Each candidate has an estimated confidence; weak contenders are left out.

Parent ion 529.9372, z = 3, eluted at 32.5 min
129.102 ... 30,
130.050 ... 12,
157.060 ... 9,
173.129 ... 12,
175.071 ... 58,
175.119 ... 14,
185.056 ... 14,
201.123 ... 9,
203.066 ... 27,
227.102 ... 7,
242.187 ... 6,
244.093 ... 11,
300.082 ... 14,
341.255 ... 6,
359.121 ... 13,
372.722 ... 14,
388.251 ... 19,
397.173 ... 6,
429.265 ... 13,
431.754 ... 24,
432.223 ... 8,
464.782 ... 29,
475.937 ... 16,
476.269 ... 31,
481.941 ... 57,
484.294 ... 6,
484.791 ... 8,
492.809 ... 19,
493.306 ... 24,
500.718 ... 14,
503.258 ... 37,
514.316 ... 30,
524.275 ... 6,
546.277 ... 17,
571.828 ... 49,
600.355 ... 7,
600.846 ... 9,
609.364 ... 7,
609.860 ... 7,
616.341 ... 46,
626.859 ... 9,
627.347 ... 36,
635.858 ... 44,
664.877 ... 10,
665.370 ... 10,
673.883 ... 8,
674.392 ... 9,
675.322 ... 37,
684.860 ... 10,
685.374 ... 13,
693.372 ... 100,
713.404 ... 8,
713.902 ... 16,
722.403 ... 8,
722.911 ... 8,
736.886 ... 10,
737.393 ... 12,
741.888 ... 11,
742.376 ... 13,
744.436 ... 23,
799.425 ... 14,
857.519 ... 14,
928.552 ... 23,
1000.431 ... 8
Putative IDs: {"DSDQDVALKLAQER": "99%"}
Modified residues: none | Chemical formula: C65H110N20O26 | Calculated mass: 1586.7900 Da | Precursor error: -0.2 ppm | Matched intensity: 55% | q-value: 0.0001 | Observed mass: 1586.790 Da | Residues whose order the peaks leave open: Q12-E13
What each peak is: a2 (175.07), y1 (175.12), b2-18 (185.06), b2 (203.07), internal LK (242.19), internal DQ (244.09), b3-18 (300.08), internal DQD (359.12), y6^2+ (372.72), y7^2+ (429.27), y3 (432.22), y8^2+ (464.78), y4 (503.26), y9^2+ (514.32), y10^2+ (571.83), y5 (616.34), y11-18^2+ (626.86), y11-17^2+ (627.35), y11^2+ (635.86), y12-17^2+ (684.86), y12^2+ (693.37), y13^2+ (736.89), y13^2+ iso1 (737.39), y6 (744.44), y7 (857.52), y8 (928.55)

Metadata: Sample conditions: run type: standard; material: synthetic tryptic peptide pool. These are HCD spectra acquired on Orbitrap Fusion ETD. These are synthetic peptides, not a digest.